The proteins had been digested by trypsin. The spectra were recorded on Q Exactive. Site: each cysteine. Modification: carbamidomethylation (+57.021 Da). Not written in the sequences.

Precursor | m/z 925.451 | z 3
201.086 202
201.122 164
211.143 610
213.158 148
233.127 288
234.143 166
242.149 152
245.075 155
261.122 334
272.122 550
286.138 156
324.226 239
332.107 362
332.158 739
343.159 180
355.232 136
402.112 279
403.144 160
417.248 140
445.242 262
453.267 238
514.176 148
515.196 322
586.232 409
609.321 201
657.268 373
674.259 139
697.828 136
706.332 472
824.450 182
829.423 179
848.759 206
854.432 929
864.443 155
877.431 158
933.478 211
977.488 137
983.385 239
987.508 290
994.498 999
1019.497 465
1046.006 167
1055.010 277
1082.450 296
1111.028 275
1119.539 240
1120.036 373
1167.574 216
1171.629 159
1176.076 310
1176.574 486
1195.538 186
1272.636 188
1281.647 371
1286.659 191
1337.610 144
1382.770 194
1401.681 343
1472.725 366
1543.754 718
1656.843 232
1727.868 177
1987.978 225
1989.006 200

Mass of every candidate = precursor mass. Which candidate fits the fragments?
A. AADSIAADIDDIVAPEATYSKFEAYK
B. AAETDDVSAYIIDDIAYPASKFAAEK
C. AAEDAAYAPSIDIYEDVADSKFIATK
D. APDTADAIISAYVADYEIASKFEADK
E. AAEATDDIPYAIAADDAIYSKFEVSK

Option E, AAEATDDIPYAIAADDAIYSKFEVSK.

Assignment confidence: very strong
Labelled peaks: y2 at 234.14, b3 at 272.12, internal-TDD at 332.11, internal-PYA at 332.16, b4 at 343.16, internal-ATDD at 403.14, internal-IPYA at 445.24, y5 at 609.32, b7 at 674.26, y7 at 824.45, y16^2 at 864.44, y8 at 987.51, y18^2 at 994.50, y10 at 1171.63, y11 at 1286.66, y12 at 1401.68, y13 at 1472.73, y14 at 1543.75, y15 at 1656.84, y16 at 1727.87, y18 at 1987.98